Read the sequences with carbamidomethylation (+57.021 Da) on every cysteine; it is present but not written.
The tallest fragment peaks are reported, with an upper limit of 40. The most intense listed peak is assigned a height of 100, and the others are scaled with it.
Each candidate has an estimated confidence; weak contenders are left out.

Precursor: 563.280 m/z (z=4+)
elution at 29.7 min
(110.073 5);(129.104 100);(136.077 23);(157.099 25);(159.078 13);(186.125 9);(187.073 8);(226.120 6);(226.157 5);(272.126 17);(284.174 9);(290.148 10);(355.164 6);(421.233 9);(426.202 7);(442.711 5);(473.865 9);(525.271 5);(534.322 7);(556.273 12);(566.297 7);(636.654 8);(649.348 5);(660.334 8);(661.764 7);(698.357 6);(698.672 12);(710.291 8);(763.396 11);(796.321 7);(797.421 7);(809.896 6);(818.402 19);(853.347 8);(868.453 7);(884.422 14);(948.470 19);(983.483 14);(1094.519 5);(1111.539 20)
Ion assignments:
- imm. H, 110.073
- a2, 129.104
- imm. Y, 136.077
- b2, 157.099
- int. AS, 159.078
- int. GK, 186.125
- int. DA, 187.073
- int. PQ, 226.120
- int. KP, 226.157
- b3, 272.126
- y2, 284.174
- int. PQE, 355.164
- y3, 421.233
- int. PQEA, 426.202
- int. PQEAV, 525.271
- y4, 534.322
- y9(2+), 556.273
- y17(3+), 636.654
- y5, 649.348
- y18(3+), 660.334
- y19(3+), 698.672
- y6, 763.396
- y14-NH3(2+), 809.896
- y14(2+), 818.402
- y8, 948.470
- y9-NH3, 1094.519
- y9, 1111.539
Candidate sequences: {"GVDASGKPQEAVYGQNDIHHK": "very strong"}
PTMs: none
Monoisotopic mass: 2249.0825 Da
Backbone bonds with an ion: 11 of 20
Protein match: Ras GTPase-activating protein-binding protein 2 (G3BP2, Q9UN86)
Location: 44-64
Species: Homo sapiens
Measured neutral mass: 2249.091 Da
Residues the ladder does not order: G1-V2, S5-K7, P8-V12, G14-Q15, H20-K21

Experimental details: The sample was obtained from Homo sapiens. Precursors were fragmented using HCD.